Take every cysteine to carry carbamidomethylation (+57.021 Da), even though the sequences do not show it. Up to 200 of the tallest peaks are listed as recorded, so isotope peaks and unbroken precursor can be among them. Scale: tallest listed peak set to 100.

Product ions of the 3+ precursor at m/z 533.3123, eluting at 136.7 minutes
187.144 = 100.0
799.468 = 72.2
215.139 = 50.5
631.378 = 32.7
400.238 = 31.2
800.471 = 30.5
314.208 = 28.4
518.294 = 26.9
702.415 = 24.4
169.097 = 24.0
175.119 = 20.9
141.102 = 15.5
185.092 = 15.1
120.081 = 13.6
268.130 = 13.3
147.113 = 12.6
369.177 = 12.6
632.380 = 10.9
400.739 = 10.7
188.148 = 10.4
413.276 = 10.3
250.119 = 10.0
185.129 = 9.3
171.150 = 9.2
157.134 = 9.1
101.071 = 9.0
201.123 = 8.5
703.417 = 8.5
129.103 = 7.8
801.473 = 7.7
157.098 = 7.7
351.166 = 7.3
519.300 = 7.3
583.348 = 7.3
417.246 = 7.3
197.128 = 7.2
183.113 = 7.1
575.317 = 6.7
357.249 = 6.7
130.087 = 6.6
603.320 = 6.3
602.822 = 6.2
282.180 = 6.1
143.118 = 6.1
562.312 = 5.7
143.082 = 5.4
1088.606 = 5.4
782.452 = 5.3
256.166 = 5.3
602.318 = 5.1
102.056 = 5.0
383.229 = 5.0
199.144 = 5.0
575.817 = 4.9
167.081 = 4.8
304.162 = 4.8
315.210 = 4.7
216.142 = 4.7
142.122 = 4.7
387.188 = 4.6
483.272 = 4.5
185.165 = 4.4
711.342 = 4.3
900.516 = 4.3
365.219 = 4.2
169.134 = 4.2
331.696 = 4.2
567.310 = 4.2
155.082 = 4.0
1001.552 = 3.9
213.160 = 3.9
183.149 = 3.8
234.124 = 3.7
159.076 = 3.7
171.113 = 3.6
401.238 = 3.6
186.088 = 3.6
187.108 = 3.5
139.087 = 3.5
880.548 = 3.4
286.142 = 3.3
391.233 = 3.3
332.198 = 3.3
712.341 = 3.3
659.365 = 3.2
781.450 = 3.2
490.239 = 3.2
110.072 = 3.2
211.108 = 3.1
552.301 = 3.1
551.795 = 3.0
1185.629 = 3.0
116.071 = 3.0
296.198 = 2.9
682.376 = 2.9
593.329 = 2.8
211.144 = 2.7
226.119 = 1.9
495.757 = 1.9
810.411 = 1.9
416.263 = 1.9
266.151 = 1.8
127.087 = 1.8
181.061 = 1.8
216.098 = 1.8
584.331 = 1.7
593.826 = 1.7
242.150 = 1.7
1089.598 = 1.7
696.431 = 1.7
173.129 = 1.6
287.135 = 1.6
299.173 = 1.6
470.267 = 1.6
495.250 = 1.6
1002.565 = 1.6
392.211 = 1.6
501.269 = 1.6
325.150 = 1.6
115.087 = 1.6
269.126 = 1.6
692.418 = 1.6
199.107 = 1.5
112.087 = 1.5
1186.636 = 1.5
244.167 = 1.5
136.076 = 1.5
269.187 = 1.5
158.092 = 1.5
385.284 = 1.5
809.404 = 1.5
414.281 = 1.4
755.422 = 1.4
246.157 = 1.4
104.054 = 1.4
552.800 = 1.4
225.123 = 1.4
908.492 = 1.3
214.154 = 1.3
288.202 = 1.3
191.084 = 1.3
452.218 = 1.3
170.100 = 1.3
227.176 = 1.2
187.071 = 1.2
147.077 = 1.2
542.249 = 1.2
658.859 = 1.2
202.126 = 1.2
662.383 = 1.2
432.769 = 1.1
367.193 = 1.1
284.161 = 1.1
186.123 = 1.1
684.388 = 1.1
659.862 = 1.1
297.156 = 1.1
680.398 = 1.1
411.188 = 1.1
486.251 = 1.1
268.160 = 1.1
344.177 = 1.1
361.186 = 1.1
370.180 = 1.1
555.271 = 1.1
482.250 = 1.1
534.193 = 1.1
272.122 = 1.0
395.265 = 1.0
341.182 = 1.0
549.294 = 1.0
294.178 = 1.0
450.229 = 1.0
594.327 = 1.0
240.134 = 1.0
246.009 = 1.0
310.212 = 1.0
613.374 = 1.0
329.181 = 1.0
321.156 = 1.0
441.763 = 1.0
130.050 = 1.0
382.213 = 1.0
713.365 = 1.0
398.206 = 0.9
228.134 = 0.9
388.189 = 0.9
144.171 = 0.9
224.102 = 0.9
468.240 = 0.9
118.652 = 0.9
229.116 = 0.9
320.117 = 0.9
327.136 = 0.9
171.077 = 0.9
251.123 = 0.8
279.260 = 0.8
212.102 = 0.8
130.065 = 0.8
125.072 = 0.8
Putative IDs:
1) TIVVPSTTPALTIER (prob. 99%)
Modifications: none | Formula: C71H124N18O23 | Theoretical neutral mass: 1596.9087 Da | Backbone bonds with an ion: 12 of 14 | From protein: L-serine dehydratase/L-threonine deaminase (SDS, P20132) | Location: 84-98
Assigned peaks: imm. E (102.056), imm. R-17 (112.087), internal PA-28 (141.102), internal PS-28 (157.098), internal AL-28 (157.134), y1-17 (158.092), internal PS-18 (167.081), internal PA (169.097), internal PA isotope (170.100), internal TP-28 (171.113), internal VV-28 (171.150), y1 (175.119), internal PS (185.092), internal AL (185.129), internal IV-28 (185.165), a2 (187.144), a2 isotope (188.148), b2-18 (197.128), internal TP (199.107), internal VV (199.144), internal IV (213.160), b2 (215.139), b2 isotope (216.142), internal VPS-18 (266.151), internal PST-18 (268.130), internal PAL (282.180), internal VPS (284.161), internal PST (286.142), y2-17 (287.135), b3-18 (296.198), y2 (304.162), b3 (314.208), b3 isotope (315.210), internal VVPS (383.229), a4 (385.284), internal PSTT (387.188), internal PSTT isotope (388.189), y7-18^2+ (391.233), b4-18 (395.265), y7^2+ (400.238), y7^2+ isotope (400.739), y7^2+ 2nd isotope (401.238), b4 (413.276), b4 isotope (414.281), y3 (417.246), y4-17 (501.269), y4 (518.294), y4 isotope (519.300), y11^2+ (593.329), y11^2+ isotope (593.826), y11^2+ 2nd isotope (594.327), y5 (631.378), y5 isotope (632.380), b7-18 (680.398), y6 (702.415), y6 isotope (703.417), b8-18 (781.450), parent^2+ (799.468), y8 (900.516), y10 (1088.606)

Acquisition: This one is from Homo sapiens. Sample details: method: Q Exactive, LC-MS/MS. Fragmentation = HCD.